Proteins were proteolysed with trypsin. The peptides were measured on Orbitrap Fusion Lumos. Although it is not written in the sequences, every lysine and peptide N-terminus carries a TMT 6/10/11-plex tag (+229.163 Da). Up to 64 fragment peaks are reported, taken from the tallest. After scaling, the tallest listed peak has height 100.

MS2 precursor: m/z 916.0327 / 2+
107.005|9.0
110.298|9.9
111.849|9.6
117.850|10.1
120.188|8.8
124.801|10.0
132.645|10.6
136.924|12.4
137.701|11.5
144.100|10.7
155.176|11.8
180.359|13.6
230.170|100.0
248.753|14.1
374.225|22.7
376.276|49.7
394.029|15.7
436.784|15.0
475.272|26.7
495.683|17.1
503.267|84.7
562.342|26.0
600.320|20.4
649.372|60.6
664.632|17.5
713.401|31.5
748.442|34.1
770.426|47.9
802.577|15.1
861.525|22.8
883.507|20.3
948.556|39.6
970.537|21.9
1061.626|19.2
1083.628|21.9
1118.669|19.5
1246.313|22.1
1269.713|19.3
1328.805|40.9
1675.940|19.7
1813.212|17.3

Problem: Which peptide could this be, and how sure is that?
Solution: GSEPLGISIVSGEK
Match probability: 99%

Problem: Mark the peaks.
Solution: y_1+ = 376.276, y_3+ = 562.342, y_4+ = 649.372, y_5+ = 748.442, y_6+ = 861.525, y_7+ = 948.556, y_9+ = 1118.669, y_11+ = 1328.805, b_2+ = 374.225, b_3+ = 503.267, b_4+ = 600.320, b_5+ = 713.401, b_6+ = 770.426, b_7+ = 883.507, b_8+ = 970.537, b_9+ = 1083.628, b_11+ = 1269.713, a_3+ = 475.272, whole tag = 230.170

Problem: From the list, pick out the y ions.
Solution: y1, y3, y4, y5, y6, y7, y9 and y11.